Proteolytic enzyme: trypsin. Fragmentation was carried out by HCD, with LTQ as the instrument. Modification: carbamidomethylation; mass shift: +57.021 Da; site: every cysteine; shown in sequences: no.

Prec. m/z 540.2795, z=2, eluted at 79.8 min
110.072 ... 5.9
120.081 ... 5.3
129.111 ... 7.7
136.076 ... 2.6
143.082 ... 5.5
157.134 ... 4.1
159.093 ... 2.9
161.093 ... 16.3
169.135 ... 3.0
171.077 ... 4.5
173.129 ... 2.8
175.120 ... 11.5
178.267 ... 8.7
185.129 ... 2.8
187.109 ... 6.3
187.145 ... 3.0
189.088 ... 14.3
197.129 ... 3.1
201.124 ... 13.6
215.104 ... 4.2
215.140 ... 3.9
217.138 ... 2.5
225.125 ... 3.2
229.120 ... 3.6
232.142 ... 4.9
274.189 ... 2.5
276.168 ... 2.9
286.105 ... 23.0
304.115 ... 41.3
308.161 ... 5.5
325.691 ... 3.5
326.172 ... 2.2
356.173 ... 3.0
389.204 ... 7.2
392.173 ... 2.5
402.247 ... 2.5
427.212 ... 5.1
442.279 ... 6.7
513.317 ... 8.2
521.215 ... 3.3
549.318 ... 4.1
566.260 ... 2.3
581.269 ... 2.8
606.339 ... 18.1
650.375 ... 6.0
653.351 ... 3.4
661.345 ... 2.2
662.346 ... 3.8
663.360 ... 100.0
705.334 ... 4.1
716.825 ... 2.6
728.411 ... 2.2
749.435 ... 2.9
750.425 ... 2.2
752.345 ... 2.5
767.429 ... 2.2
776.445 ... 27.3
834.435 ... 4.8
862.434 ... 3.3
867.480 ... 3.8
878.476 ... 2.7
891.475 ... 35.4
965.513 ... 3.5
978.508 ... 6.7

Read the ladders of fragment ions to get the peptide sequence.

The precursor ion (m/z 540.2795, charge 2+) has a neutral mass of 1078.544 Da.

Take water plus a proton (19.018) as the start and read the y series from the C-terminus:
y1 175.120: +156.102 = R
y2 274.189: +99.069 = V
y3 402.247: +128.058 = Q
y4 549.318: +147.071 = F
y5 606.339: +57.021 = G
y6 663.360: +57.021 = G
y7 776.445: +113.085 = L/I
y8 891.475: +115.030 = D
y9 978.508: +87.033 = S
Delta (MH+ - last y): 101.04 = T

With a proton (1.007) as the starting point, the b ladder from the N-terminus reads:
b2 189.088: +188.081 = maybe G + M, or S + T; order not shown
b3 304.115: +115.027 = D

The sequence assigned to this spectrum is TSDIGGFQVR, and its computed mass is 1078.541 Da. These steps cannot tell L from I.

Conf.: 0.99
Annotated peaks: y1+ 175.120, y2+ 274.189, y3+ 402.247, y4+ 549.318, y5+ 606.339, y6+ 663.360, y7+ 776.445, y8+ 891.475, y9+ 978.508, b2+ 189.088, b3+ 304.115, b2-H2O+ 171.077, b3-H2O+ 286.105, a2+ 161.093, int(DI-CO) 201.124, int(DI) 229.120, Imm-F 120.081